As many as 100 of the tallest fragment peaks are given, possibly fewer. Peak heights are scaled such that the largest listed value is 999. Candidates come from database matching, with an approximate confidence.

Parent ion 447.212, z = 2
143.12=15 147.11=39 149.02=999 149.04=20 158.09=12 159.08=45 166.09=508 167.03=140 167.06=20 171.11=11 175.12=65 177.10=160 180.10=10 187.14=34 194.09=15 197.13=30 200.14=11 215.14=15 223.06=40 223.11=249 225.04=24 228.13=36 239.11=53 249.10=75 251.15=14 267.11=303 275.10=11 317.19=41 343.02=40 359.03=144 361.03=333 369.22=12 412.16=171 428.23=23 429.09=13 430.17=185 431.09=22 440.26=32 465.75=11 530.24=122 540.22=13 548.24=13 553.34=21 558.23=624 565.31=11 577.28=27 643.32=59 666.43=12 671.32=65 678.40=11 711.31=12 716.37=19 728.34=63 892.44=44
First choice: HEYQLGF
Certainty: 95%
Other possibilities: nothing close
Elemental formula: C42H56N10O12
Calculated monoisotopic mass: 892.4079 Da
Share of listed intensity explained: 50%
Bonds covered: 5 of 6
Protein match: Aminoacyl tRNA synthase complex-interacting multifunctional protein 2 (Aimp2, Q8R010)
Location: 179-185
Species: Mus musculus
Neutral mass: 892.409 Da
Peptide ends: one end was not made by the enzyme
Peak labels:
ion	m/z
internal-LG-CO	143.12
y(1)	166.09
internal-LG	171.11
y(2)	223.11
a(2)	239.11
b(2)-H2O	249.10
b(2)	267.11
b(3)-H2O	412.16
b(3)	430.17
a(4)	530.24
b(4)-H2O	540.22
b(4)	558.23
a(5)	643.32
b(5)	671.32
b(6)-NH3	711.31
b(6)	728.34

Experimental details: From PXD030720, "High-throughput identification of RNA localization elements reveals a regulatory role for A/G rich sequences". The sample was sourced from Mus musculus. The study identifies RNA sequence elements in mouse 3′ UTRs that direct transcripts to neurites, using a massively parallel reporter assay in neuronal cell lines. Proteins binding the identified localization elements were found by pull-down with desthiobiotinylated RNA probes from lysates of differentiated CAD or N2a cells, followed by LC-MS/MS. The sample: material: RNA pull-down eluate from differentiated neuronal cell lysate; extract: desthiobiotinylated RNA affinity purification. Proteins were proteolysed with trypsin. Acquisition was done on Q Exactive HF. Fragment peaks have been charge-reduced to 1+ wherever their charge could be determined.